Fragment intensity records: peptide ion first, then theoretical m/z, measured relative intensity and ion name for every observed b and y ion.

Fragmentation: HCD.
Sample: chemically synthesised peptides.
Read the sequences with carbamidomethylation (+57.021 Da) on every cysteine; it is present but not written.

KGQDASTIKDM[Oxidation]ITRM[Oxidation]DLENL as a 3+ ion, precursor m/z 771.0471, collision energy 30
132.102 602 y1
186.124 153 b2
246.145 999 y2
294.143 279 b6++
429.209 618 b4
500.246 302 b5
522.770 512 b10++
596.287 356 b11++
688.326 393 b7
781.404 280 b14++
801.410 736 b8
906.435 231 y7
906.448 231 y15++
912.435 544 b16++
929.505 270 b9
941.966 277 y16++
968.977 392 b17++
1007.483 278 y8
1033.498 906 b18++
1092.020 463 y19++

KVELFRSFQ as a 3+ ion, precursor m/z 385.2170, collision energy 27
147.076 502 y1
228.171 173 b2
294.145 43 y2
357.213 632 b3
387.237 426 b6++
430.753 706 b7++
470.297 432 b4
504.287 999 b8++
537.278 213 y4
684.346 115 y5
773.467 23 b6
797.430 177 y6
860.499 64 b7

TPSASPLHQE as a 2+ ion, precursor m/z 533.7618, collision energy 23
148.060 8 y1
199.108 408 b2
276.119 151 y2
286.140 68 b3
312.161 21 y5++
355.677 64 y6++
357.177 159 b4
396.206 35 b8++
413.178 91 y3
434.712 120 y8++
444.209 190 b5
460.235 344 b9++
483.238 999 y9++
526.262 20 y4
623.315 421 y5
654.346 57 b7
710.347 399 y6
781.384 177 y7
791.405 163 b8
868.416 561 y8
919.463 6 b9
965.469 29 y9

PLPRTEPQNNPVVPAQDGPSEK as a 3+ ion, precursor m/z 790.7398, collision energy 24
147.113 10 y1
211.144 176 b2
276.155 6 y2
283.176 5 b5++
308.197 6 b3
347.698 8 b6++
396.224 4 b7++
460.253 53 b8++
464.298 13 b4
464.722 357 y9++
514.256 107 y10++
517.262 225 y5
517.275 225 b9++
574.296 614 b10++
612.317 213 y12++
622.823 301 b11++
632.289 38 y6
669.338 26 y13++
672.357 507 b12++
694.388 110 b6
721.891 289 b13++
726.360 5 y14++
760.347 27 y7
770.418 8 b14++
790.389 14 y15++
805.936 3 b15++
831.384 29 y8
838.916 28 y16++
919.500 62 b8
928.437 999 y9
1027.505 267 y10
1033.542 55 b9
1080.538 99 y20++
1112.553 3 b21++
1126.574 51 y11
1147.585 151 b10
1223.627 179 y12
1337.670 14 y13
1343.707 23 b12
1442.775 48 b13
1451.713 5 y14

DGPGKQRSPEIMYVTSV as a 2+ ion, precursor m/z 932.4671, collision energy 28
205.118 120 y2
270.108 18 b3
306.166 170 y3
327.130 40 b4
405.234 33 y4
455.225 35 b5
526.760 49 b10++
568.298 46 y5
583.302 162 b11++
648.822 444 b12++
699.338 72 y6
705.358 19 y12++
730.354 965 b13++
739.385 38 b7
769.406 17 y13++
779.888 999 b14++
826.417 72 b8
830.412 480 b15++
846.443 31 y15++
873.928 216 b16++
874.954 337 y16++
923.469 157 b9
1052.512 67 b10
1165.596 126 b11
1281.651 15 y11
1296.636 138 b12
1409.709 24 y12
1459.700 37 b13
1558.768 33 b14

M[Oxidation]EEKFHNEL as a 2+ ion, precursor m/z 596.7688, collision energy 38
132.102 430 y1
261.145 67 y2
277.085 826 b2
375.187 265 y3
406.128 710 b3
409.679 329 b6++
466.700 651 b7++
512.246 999 y4
531.221 222 b8++
659.315 330 y5
681.291 527 b5
787.410 314 y6
818.350 284 b6
916.452 402 y7
1045.495 97 y8

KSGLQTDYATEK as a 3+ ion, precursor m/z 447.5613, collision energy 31
137.081 50 b3++
147.113 365 y1
216.134 80 b2
257.653 67 b5++
273.156 137 b3
276.155 267 y2
306.155 71 y5++
377.203 772 y3
386.240 626 b4
448.240 999 y4
514.298 260 b5
611.304 850 y5
615.346 50 b6
726.330 395 y6
730.373 248 b7
827.378 329 y7
893.436 23 b8

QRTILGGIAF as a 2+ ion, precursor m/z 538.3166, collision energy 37
166.086 561 y1
237.123 282 y2
285.167 19 b2
335.206 9 b6++
363.716 22 b7++
386.215 18 b3
499.299 47 b4
577.334 6 y6
612.383 70 b5
669.404 43 b6
726.426 999 b7
839.510 326 b8
910.547 114 b9

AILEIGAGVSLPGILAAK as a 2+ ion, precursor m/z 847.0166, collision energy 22
147.113 37 y1
185.128 67 b2
218.150 82 y2
289.187 122 y3
298.213 116 b3
402.271 168 y4
427.255 572 b4
515.355 7 y5
540.339 397 b5
572.377 15 y6
577.351 6 y13++
597.361 167 b6
633.893 106 y14++
668.398 434 b7
669.429 795 y7
698.414 100 y15++
725.419 253 b8
754.956 175 y16++
782.513 300 y8
824.488 579 b9
869.545 999 y9
911.520 162 b10
968.614 239 y10
1024.604 94 b11
1025.635 713 y11
1096.672 243 y12
1121.656 7 b12
1153.694 809 y13
1178.678 4 b13
1266.778 189 y14
1291.762 34 b14
1395.821 44 y15
1404.846 20 b15
1475.883 20 b16
1508.905 8 y16
1546.920 6 b17

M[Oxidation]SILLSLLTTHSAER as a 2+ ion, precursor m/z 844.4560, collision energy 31
175.119 97 y1
235.075 380 b2
304.162 23 y2
348.159 909 b3
375.199 47 y3
457.738 14 y8++
461.243 350 b4
462.231 150 y4
514.280 11 y9++
557.796 42 y10++
574.327 68 b5
599.290 165 y5
614.338 73 y11++
661.359 49 b6
670.880 109 y12++
700.337 214 y6
727.422 67 y13++
770.938 14 y14++
774.443 35 b7
801.385 507 y7
887.527 17 b8
914.469 535 y8
1027.553 310 y9
1114.585 999 y10
1227.669 587 y11
1313.713 10 b12
1340.753 409 y12
1453.837 43 y13
1540.869 17 y14

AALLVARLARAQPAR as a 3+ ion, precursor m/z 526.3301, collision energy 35
143.081 504 b2
175.119 999 y1
246.156 20 y2
256.166 951 b3
343.209 261 y3
348.232 20 b7++
349.706 51 y6++
369.250 194 b4
385.225 76 y7++
440.292 24 b9++
441.767 184 y8++
468.318 44 b5
471.267 96 y4
518.343 339 b10++
519.818 64 y9++
542.305 385 y5
553.861 45 b11++
555.336 224 y10++
604.870 337 y11++
617.891 256 b12++
661.412 364 y12++
666.417 89 b13++
701.936 460 b14++
717.954 171 y13++
753.473 46 y14++
879.577 16 b9

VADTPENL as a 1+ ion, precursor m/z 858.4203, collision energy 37
132.102 165 y1
171.113 759 b2
246.145 783 y2
286.140 724 b3
375.187 152 y3
387.187 304 b4
472.240 999 y4
484.240 43 b5
573.288 54 y5
613.283 20 b6

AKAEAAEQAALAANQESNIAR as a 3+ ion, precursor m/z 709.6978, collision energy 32
175.119 309 y1
200.139 192 b2
246.156 485 y2
271.176 69 b3
271.650 8 b6++
336.172 72 b7++
345.182 16 y6++
359.240 184 y3
400.201 543 b8++
409.212 54 y7++
435.719 579 b9++
466.233 77 y8++
471.238 622 b10++
473.283 226 y4
501.752 27 y9++
527.780 246 b11++
537.270 14 y10++
542.293 268 b6
560.315 975 y5
563.299 103 b12++
593.812 15 y11++
598.817 19 b13++
671.336 301 b7
689.358 999 y6
719.868 55 b15++
784.389 34 b16++
799.394 350 b8
817.416 549 y7
870.432 465 b9
931.459 958 y8
941.469 923 b10
1002.496 859 y9
1054.553 255 b11
1073.533 620 y10
1125.590 125 b12
1186.617 199 y11
1196.627 75 b13
1257.655 63 y12
1310.670 13 b14
1328.692 20 y13